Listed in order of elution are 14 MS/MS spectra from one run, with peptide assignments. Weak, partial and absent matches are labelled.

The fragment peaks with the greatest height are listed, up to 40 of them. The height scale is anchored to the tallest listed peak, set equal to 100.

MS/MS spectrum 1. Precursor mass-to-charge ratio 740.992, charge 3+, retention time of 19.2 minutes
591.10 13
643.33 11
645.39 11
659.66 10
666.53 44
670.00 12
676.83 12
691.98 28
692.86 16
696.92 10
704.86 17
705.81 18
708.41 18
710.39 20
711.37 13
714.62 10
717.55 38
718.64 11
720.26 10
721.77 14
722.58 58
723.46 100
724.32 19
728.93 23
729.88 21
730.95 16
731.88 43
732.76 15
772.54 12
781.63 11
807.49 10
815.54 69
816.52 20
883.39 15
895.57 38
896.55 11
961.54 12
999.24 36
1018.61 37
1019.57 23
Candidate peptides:
1. IADMC[Carbamidomethyl]PEDKEQQEQGEGGAK via the M+1 peak - 0.55
Annotation:
591.10 13 b5+
643.33 11 n/a
645.39 11 n/a
659.66 10 n/a
666.53 44 n/a
670.00 12 n/a
676.83 12 n/a
691.98 28 n/a
692.86 16 n/a
696.92 10 n/a
704.86 17 n/a
705.81 18 n/a
708.41 18 n/a
710.39 20 n/a
711.37 13 n/a
714.62 10 n/a
717.55 38 n/a
718.64 11 n/a
720.26 10 n/a
721.77 14 n/a
722.58 58 n/a
723.46 100 b12++
724.32 19 n/a
728.93 23 n/a
729.88 21 n/a
730.95 16 n/a
731.88 43 n/a
732.76 15 n/a
772.54 12 n/a
781.63 11 n/a
807.49 10 n/a
815.54 69 y15++
816.52 20 n/a
883.39 15 n/a
895.57 38 y16++
896.55 11 n/a
961.54 12 n/a
999.24 36 n/a
1018.61 37 y18++
1019.57 23 n/a

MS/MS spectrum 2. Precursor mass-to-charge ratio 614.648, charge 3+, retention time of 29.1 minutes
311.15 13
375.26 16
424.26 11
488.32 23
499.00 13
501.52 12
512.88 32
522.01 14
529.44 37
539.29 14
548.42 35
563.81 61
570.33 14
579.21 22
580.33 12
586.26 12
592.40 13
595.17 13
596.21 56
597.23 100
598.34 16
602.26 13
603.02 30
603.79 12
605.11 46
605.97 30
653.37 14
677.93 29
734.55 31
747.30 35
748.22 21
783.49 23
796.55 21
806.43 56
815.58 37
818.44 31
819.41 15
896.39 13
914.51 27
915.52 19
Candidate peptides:
1. RPAGATVN[Deamidated]GAQAQMLEAR - 0.75
Annotation:
311.15 13 n/a
375.26 16 y3+
424.26 11 n/a
488.32 23 y4+
499.00 13 n/a
501.52 12 n/a
512.88 32 b11++
522.01 14 n/a
529.44 37 n/a
539.29 14 b12-H2O++
548.42 35 b12++
563.81 61 n/a
570.33 14 n/a
579.21 22 n/a
580.33 12 n/a
586.26 12 n/a
592.40 13 n/a
595.17 13 y11++
596.21 56 n/a
597.23 100 n/a
598.34 16 n/a
602.26 13 y5-NH3+
603.02 30 n/a
603.79 12 n/a
605.11 46 n/a
605.97 30 n/a
653.37 14 b7+
677.93 29 b14++
734.55 31 b15++
747.30 35 y6+
748.22 21 y6+ M+1
783.49 23 n/a
796.55 21 n/a
806.43 56 n/a
815.58 37 n/a
818.44 31 y7+
819.41 15 y7+ M+1
896.39 13 b10+
914.51 27 n/a
915.52 19 n/a

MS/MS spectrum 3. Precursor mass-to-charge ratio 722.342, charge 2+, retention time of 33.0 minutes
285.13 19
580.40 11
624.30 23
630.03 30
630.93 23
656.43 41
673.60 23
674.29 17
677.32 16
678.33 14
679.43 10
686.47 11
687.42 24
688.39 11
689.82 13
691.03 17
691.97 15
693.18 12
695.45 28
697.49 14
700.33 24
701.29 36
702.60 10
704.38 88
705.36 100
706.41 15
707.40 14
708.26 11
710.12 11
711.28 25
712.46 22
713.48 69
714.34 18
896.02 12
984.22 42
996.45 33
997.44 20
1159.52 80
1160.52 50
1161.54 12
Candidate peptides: no confident match

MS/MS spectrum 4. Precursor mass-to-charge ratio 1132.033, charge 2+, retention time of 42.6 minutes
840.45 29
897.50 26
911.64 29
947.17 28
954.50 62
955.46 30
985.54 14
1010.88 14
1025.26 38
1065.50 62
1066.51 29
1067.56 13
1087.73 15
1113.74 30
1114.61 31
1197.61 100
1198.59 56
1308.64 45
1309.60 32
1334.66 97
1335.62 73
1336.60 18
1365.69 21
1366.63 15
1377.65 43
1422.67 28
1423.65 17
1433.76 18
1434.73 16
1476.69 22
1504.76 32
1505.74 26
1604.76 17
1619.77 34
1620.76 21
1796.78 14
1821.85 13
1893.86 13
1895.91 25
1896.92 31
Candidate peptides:
1. VNGVASDDAVHGWGGPGGYVYGK via the M+1 peak - 0.98
Annotation:
840.45 29 y8+
897.50 26 y9+
911.64 29 y18++
947.17 28 y19++
954.50 62 y10+
955.46 30 y10+ M+1
985.54 14 n/a
1010.88 14 n/a
1025.26 38 y21++
1065.50 62 b11+
1066.51 29 b11+ M+1
1067.56 13 n/a
1087.73 15 n/a
1113.74 30 n/a
1114.61 31 n/a
1197.61 100 y12+
1198.59 56 y12+ M+1
1308.64 45 b13+
1309.60 32 b13+ M+1
1334.66 97 y13+
1335.62 73 y13+ M+1
1336.60 18 n/a
1365.69 21 b14+
1366.63 15 b14+ M+1
1377.65 43 n/a
1422.67 28 b15+
1423.65 17 b15+ M+1
1433.76 18 y14+
1434.73 16 y14+ M+1
1476.69 22 n/a
1504.76 32 y15+
1505.74 26 y15+ M+1
1604.76 17 n/a
1619.77 34 y16+
1620.76 21 y16+ M+1
1796.78 14 b19+
1821.85 13 y18+
1893.86 13 n/a
1895.91 25 b20+
1896.92 31 b20+ M+1

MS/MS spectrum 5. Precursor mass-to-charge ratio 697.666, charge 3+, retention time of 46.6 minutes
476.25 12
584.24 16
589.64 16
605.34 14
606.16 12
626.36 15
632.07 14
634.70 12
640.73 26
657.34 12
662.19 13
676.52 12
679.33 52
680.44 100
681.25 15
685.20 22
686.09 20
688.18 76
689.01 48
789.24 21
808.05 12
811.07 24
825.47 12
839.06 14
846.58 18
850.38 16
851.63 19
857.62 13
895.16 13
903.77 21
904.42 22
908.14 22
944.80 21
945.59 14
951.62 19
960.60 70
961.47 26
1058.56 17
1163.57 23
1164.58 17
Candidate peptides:
1. AVLDAWDVGRDDATEVSDR via the M+1 peak - 0.99
Annotation:
476.25 12 y4+
584.24 16 n/a
589.64 16 n/a
605.34 14 y5+
606.16 12 n/a
626.36 15 n/a
632.07 14 n/a
634.70 12 n/a
640.73 26 y17+++
657.34 12 b12++
662.19 13 n/a
676.52 12 n/a
679.33 52 n/a
680.44 100 n/a
681.25 15 n/a
685.20 22 n/a
686.09 20 n/a
688.18 76 n/a
689.01 48 n/a
789.24 21 n/a
808.05 12 b15++
811.07 24 y14++
825.47 12 n/a
839.06 14 n/a
846.58 18 y15++
850.38 16 n/a
851.63 19 n/a
857.62 13 b16++
895.16 13 n/a
903.77 21 y16++
904.42 22 n/a
908.14 22 n/a
944.80 21 n/a
945.59 14 n/a
951.62 19 n/a
960.60 70 y17++
961.47 26 n/a
1058.56 17 n/a
1163.57 23 y10+
1164.58 17 y10+ M+1

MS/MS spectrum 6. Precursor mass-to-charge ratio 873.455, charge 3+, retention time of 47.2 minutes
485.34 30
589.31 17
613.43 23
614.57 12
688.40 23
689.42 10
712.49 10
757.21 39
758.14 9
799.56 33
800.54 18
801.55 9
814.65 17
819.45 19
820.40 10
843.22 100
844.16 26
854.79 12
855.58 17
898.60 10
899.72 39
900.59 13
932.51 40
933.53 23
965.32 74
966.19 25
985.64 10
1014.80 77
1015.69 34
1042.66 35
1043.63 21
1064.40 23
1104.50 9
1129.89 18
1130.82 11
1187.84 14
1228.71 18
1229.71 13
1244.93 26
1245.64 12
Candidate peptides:
1. KDDMVVMIGDGQVSVGSVSVKPNVR via the M+2 peak - 0.95
Annotation:
485.34 30 y4+
589.31 17 b5+
613.43 23 y5+
614.57 12 y5+ M+1
688.40 23 b6+
689.42 10 b6+ M+1
712.49 10 y6+
757.21 39 y15++
758.14 9 n/a
799.56 33 y7+
800.54 18 y7+ M+1
801.55 9 n/a
814.65 17 y16++
819.45 19 b7+
820.40 10 b7+ M+1
843.22 100 y17++
844.16 26 n/a
854.79 12 n/a
855.58 17 n/a
898.60 10 y8+
899.72 39 y18++
900.59 13 n/a
932.51 40 b8+
933.53 23 b8+ M+1
965.32 74 y19++
966.19 25 n/a
985.64 10 y9+
1014.80 77 y20++
1015.69 34 n/a
1042.66 35 y10+
1043.63 21 y10+ M+1
1064.40 23 y21++
1104.50 9 b10+
1129.89 18 y22++
1130.82 11 n/a
1187.84 14 n/a
1228.71 18 y12+
1229.71 13 y12+ M+1
1244.93 26 y24++
1245.64 12 n/a

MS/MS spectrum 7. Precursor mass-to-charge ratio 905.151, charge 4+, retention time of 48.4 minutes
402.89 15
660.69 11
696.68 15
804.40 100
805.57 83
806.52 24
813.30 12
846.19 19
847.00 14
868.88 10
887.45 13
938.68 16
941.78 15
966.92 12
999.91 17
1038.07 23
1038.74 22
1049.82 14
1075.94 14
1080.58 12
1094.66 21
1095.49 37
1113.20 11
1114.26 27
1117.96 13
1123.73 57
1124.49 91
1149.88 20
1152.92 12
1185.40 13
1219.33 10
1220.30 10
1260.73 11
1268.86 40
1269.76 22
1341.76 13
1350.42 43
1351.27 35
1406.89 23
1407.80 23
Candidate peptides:
1. C[Carbamidomethyl]SSGLDVESYSGHC[Carbamidomethyl]YRPPATPDVYLPAVDC[Carbamidomethyl]DK via the M+2 peak - 0.90
Annotation:
402.89 15 y7++
660.69 11 n/a
696.68 15 n/a
804.40 100 y7+
805.57 83 n/a
806.52 24 n/a
813.30 12 b22+++
846.19 19 b23+++
847.00 14 n/a
868.88 10 n/a
887.45 13 n/a
938.68 16 n/a
941.78 15 n/a
966.92 12 n/a
999.91 17 n/a
1038.07 23 y27+++
1038.74 22 n/a
1049.82 14 n/a
1075.94 14 n/a
1080.58 12 y9+
1094.66 21 y29+++
1095.49 37 n/a
1113.20 11 b20++
1114.26 27 n/a
1117.96 13 n/a
1123.73 57 y30+++
1124.49 91 n/a
1149.88 20 n/a
1152.92 12 n/a
1185.40 13 b11+
1219.33 10 b22++
1220.30 10 n/a
1260.73 11 n/a
1268.86 40 b23++
1269.76 22 n/a
1341.76 13 n/a
1350.42 43 b24++
1351.27 35 n/a
1406.89 23 b25++
1407.80 23 n/a

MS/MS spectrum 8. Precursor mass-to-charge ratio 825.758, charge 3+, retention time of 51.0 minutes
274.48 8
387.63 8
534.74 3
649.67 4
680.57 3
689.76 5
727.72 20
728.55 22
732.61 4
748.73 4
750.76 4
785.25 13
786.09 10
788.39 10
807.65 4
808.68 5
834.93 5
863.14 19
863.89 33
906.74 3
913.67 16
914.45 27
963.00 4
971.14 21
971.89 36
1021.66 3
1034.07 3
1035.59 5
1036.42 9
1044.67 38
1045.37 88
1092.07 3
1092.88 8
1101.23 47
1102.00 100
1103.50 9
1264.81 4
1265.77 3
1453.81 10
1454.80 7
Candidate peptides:
1. IC[Carbamidomethyl]IFDTGVDPGAAGLQITTDGKPK via the M+1 peak - 0.90
Annotation:
274.48 8 b2+
387.63 8 b3+
534.74 3 b4+
649.67 4 b5+
680.57 3 n/a
689.76 5 n/a
727.72 20 y15++
728.55 22 y7-H2O+
732.61 4 b6-H2O+
748.73 4 n/a
750.76 4 b6+
785.25 13 y16++
786.09 10 n/a
788.39 10 n/a
807.65 4 b7+
808.68 5 b16++
834.93 5 y17++
863.14 19 y18++
863.89 33 n/a
906.74 3 b8+
913.67 16 y19++
914.45 27 n/a
963.00 4 n/a
971.14 21 y20++
971.89 36 n/a
1021.66 3 b9+
1034.07 3 n/a
1035.59 5 n/a
1036.42 9 n/a
1044.67 38 y21++
1045.37 88 n/a
1092.07 3 n/a
1092.88 8 n/a
1101.23 47 y22++
1102.00 100 n/a
1103.50 9 n/a
1264.81 4 n/a
1265.77 3 n/a
1453.81 10 y15+
1454.80 7 y15+ M+1

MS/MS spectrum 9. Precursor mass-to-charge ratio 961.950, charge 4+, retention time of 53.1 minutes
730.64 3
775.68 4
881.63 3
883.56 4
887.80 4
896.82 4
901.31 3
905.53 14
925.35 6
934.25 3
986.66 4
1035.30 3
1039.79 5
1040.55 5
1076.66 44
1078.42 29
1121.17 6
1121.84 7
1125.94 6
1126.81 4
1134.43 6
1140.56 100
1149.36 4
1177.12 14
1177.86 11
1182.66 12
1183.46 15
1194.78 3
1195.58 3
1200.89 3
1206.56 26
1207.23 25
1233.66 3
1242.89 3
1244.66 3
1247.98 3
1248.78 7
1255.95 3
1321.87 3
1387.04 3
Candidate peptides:
1. LNAQGEDC[Carbamidomethyl]ALMMETSGHGALRENFFLDDGAYLAVK via the M+1 peak - 0.75
Annotation:
730.64 3 n/a
775.68 4 n/a
881.63 3 n/a
883.56 4 n/a
887.80 4 n/a
896.82 4 n/a
901.31 3 n/a
905.53 14 n/a
925.35 6 n/a
934.25 3 n/a
986.66 4 n/a
1035.30 3 n/a
1039.79 5 n/a
1040.55 5 n/a
1076.66 44 n/a
1078.42 29 n/a
1121.17 6 n/a
1121.84 7 n/a
1125.94 6 n/a
1126.81 4 n/a
1134.43 6 n/a
1140.56 100 y21++
1149.36 4 n/a
1177.12 14 n/a
1177.86 11 b22-H2O++ or b22-NH3++
1182.66 12 n/a
1183.46 15 n/a
1194.78 3 n/a
1195.58 3 n/a
1200.89 3 n/a
1206.56 26 y33+++
1207.23 25 n/a
1233.66 3 n/a
1242.89 3 n/a
1244.66 3 n/a
1247.98 3 n/a
1248.78 7 n/a
1255.95 3 n/a
1321.87 3 n/a
1387.04 3 n/a

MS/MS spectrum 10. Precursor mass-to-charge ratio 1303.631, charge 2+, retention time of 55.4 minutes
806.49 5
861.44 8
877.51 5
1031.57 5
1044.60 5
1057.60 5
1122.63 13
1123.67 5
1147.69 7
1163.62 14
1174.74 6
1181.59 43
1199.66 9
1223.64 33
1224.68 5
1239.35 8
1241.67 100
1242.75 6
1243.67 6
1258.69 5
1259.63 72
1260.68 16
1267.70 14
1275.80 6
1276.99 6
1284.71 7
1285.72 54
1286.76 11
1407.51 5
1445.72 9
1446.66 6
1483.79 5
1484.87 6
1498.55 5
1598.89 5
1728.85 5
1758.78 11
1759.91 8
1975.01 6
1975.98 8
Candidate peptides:
1. AGILYISEGQQWHNMAMSWINR via the M+1 peak - 0.90
Annotation:
806.49 5 y6+
861.44 8 n/a
877.51 5 y7+
1031.57 5 n/a
1044.60 5 y17++
1057.60 5 n/a
1122.63 13 y9+
1123.67 5 y9+ M+1
1147.69 7 n/a
1163.62 14 n/a
1174.74 6 n/a
1181.59 43 n/a
1199.66 9 n/a
1223.64 33 n/a
1224.68 5 n/a
1239.35 8 y20++
1241.67 100 y10-H2O+
1242.75 6 n/a
1243.67 6 n/a
1258.69 5 y21-H2O++
1259.63 72 y10+
1260.68 16 y10+ M+1
1267.70 14 y21++
1275.80 6 n/a
1276.99 6 n/a
1284.71 7 n/a
1285.72 54 n/a
1286.76 11 n/a
1407.51 5 n/a
1445.72 9 y11+
1446.66 6 y11+ M+1
1483.79 5 b13+
1484.87 6 b13+ M+1
1498.55 5 n/a
1598.89 5 n/a
1728.85 5 b15+
1758.78 11 y14+
1759.91 8 y14+ M+1
1975.01 6 y16+
1975.98 8 y16+ M+1

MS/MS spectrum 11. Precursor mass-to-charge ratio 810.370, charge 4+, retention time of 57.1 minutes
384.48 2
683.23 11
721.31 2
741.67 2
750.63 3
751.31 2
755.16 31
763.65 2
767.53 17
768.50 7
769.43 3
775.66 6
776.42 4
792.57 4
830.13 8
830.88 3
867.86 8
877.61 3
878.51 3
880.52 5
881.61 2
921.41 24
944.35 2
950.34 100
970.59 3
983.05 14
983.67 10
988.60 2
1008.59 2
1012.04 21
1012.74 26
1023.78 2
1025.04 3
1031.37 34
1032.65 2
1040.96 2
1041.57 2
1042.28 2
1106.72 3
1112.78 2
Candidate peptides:
1. FGSVSC[Carbamidomethyl]LYYDNRYWTMWKLPMFGC[Carbamidomethyl]R via the M+1 peak - 0.90
Annotation:
384.48 2 n/a
683.23 11 n/a
721.31 2 n/a
741.67 2 n/a
750.63 3 n/a
751.31 2 b7+
755.16 31 n/a
763.65 2 n/a
767.53 17 y6+
768.50 7 y6+ M+1
769.43 3 n/a
775.66 6 n/a
776.42 4 n/a
792.57 4 n/a
830.13 8 y18+++
830.88 3 n/a
867.86 8 y19+++
877.61 3 n/a
878.51 3 n/a
880.52 5 y7+
881.61 2 y7+ M+1
921.41 24 n/a
944.35 2 n/a
950.34 100 n/a
970.59 3 n/a
983.05 14 y22+++
983.67 10 n/a
988.60 2 n/a
1008.59 2 y8+
1012.04 21 y23+++
1012.74 26 n/a
1023.78 2 y15++
1025.04 3 n/a
1031.37 34 n/a
1032.65 2 n/a
1040.96 2 n/a
1041.57 2 n/a
1042.28 2 n/a
1106.72 3 n/a
1112.78 2 n/a

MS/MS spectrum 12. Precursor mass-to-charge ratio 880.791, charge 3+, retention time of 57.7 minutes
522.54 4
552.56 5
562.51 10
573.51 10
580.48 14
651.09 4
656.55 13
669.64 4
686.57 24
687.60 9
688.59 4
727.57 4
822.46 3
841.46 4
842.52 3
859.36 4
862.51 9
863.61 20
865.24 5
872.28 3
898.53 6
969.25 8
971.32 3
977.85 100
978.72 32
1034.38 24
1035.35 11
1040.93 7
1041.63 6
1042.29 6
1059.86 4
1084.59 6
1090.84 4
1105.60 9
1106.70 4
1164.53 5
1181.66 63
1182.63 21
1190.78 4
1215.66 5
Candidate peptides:
1. FQLAIIPQNENGVEC[Carbamidomethyl]YQIYVLK via the M+1 peak - 0.85
Annotation:
522.54 4 y4+
552.56 5 n/a
562.51 10 n/a
573.51 10 b5+
580.48 14 n/a
651.09 4 n/a
656.55 13 n/a
669.64 4 n/a
686.57 24 b6+ or y11++
687.60 9 n/a
688.59 4 n/a
727.57 4 n/a
822.46 3 n/a
841.46 4 n/a
842.52 3 n/a
859.36 4 n/a
862.51 9 n/a
863.61 20 n/a
865.24 5 y14++
872.28 3 n/a
898.53 6 n/a
969.25 8 n/a
971.32 3 n/a
977.85 100 y16++
978.72 32 n/a
1034.38 24 y17++
1035.35 11 n/a
1040.93 7 n/a
1041.63 6 n/a
1042.29 6 n/a
1059.86 4 b18++
1084.59 6 n/a
1090.84 4 y18++
1105.60 9 n/a
1106.70 4 n/a
1164.53 5 n/a
1181.66 63 b20-H2O++
1182.63 21 n/a
1190.78 4 b20++
1215.66 5 y9+

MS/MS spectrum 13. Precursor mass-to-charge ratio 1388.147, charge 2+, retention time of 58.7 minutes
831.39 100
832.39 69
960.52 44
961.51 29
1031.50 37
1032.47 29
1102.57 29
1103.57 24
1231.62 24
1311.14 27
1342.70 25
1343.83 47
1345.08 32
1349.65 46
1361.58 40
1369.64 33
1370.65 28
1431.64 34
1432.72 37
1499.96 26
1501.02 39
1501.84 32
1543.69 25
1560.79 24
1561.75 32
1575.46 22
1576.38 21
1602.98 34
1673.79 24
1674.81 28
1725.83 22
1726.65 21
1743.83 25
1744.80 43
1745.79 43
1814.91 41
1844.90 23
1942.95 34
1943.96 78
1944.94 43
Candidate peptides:
1. DTLGVDSLEVALEAEEAAEPEEAEEK via the M+2 peak - 0.90
Annotation:
831.39 100 y7+
832.39 69 y7+ M+1
960.52 44 y8+
961.51 29 y8+ M+1
1031.50 37 y9+
1032.47 29 y9+ M+1
1102.57 29 y10+
1103.57 24 y10+ M+1
1231.62 24 y11+
1311.14 27 n/a
1342.70 25 b13+
1343.83 47 n/a
1345.08 32 n/a
1349.65 46 n/a
1361.58 40 n/a
1369.64 33 n/a
1370.65 28 n/a
1431.64 34 y13+
1432.72 37 y13+ M+1
1499.96 26 n/a
1501.02 39 n/a
1501.84 32 n/a
1543.69 25 y14-NH3+
1560.79 24 y14+
1561.75 32 n/a
1575.46 22 n/a
1576.38 21 n/a
1602.98 34 n/a
1673.79 24 y15+
1674.81 28 y15+ M+1
1725.83 22 b17-NH3+
1726.65 21 b17-NH3+ M+1
1743.83 25 n/a
1744.80 43 y16+
1745.79 43 y16+ M+1
1814.91 41 n/a
1844.90 23 n/a
1942.95 34 b19+
1943.96 78 n/a
1944.94 43 n/a

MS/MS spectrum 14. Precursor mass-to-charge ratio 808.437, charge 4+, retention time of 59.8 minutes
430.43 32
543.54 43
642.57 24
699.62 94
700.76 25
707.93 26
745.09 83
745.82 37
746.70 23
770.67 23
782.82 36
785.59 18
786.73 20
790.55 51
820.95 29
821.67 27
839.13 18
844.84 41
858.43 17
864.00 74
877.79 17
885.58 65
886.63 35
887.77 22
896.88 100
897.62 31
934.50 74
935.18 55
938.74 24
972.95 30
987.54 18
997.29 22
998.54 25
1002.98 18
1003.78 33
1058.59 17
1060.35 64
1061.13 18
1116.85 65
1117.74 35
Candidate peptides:
1. LLGKPFEVGYNAMIDKVENLLDAGVIDPAK via the M+1 peak - 0.90
Annotation:
430.43 32 y4+
543.54 43 y5+
642.57 24 y6+
699.62 94 y7+
700.76 25 y7+ M+1
707.93 26 n/a
745.09 83 b20+++
745.82 37 n/a
746.70 23 n/a
770.67 23 y8+
782.82 36 n/a
785.59 18 b7+
786.73 20 n/a
790.55 51 n/a
820.95 29 b22+++
821.67 27 n/a
839.13 18 n/a
844.84 41 b23+++
858.43 17 n/a
864.00 74 n/a
877.79 17 n/a
885.58 65 y9+
886.63 35 y9+ M+1
887.77 22 n/a
896.88 100 b25+++ or y17-H2O++
897.62 31 n/a
934.50 74 n/a
935.18 55 n/a
938.74 24 b17++
972.95 30 b27+++
987.54 18 n/a
997.29 22 n/a
998.54 25 y10+
1002.98 18 n/a
1003.78 33 n/a
1058.59 17 n/a
1060.35 64 b19++
1061.13 18 n/a
1116.85 65 b20++
1117.74 35 n/a

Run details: The origin of the sample is Chlamydomonas reinhardtii. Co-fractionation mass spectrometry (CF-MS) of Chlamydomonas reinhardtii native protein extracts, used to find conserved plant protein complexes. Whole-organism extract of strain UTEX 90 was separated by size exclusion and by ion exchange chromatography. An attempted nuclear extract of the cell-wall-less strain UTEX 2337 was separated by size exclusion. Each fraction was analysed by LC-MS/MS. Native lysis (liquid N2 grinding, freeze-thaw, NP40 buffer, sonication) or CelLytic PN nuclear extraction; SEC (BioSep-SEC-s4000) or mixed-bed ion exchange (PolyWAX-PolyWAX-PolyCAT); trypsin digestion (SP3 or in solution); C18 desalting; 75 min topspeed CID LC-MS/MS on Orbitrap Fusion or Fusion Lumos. The sample: run type: fraction series; material: whole cells; fraction: 50. The digestion used trypsin. Method used for fragmentation: CID. The fragment scans are low resolution (about ±0.5 m/z).